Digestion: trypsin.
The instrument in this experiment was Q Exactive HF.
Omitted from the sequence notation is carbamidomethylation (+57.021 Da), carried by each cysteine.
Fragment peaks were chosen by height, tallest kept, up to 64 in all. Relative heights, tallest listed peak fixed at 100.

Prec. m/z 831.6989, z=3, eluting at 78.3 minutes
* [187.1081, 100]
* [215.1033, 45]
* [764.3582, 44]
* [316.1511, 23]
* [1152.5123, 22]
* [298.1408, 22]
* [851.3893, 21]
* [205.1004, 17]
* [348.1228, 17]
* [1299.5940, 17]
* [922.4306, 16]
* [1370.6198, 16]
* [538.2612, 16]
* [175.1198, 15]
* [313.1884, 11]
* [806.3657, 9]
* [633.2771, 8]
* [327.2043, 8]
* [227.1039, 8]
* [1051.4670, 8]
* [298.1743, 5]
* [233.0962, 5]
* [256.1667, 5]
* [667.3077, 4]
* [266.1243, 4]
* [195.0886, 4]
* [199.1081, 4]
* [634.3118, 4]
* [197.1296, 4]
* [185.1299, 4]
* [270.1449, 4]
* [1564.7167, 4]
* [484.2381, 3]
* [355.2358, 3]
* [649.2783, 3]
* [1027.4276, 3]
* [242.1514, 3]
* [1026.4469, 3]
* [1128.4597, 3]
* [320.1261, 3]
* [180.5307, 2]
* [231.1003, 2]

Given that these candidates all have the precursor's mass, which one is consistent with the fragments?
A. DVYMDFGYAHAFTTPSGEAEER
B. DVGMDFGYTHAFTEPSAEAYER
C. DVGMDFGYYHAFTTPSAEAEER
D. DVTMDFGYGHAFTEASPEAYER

D = DVTMDFGYGHAFTEASPEAYER.

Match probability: 0.90
Explained peaks: 175.1198 y1 | 187.1081 a2 | 195.0886 int GH | 199.1081 int PE-CO | 205.1004 int TM-CO | 215.1033 b2 | 227.1039 int PE | 231.1003 int TE | 233.0962 int TM | 266.1243 int GHA | 298.1408 b3-H2O | 316.1511 b3 | 320.1261 int DFG | 348.1228 int TMD | 538.2612 y4 | 667.3077 y5 | 764.3582 y6 | 851.3893 y7 | 922.4306 y8 | 1051.4670 y9 | 1152.5123 y10 | 1299.5940 y11 | 1370.6198 y12 | 1564.7167 y14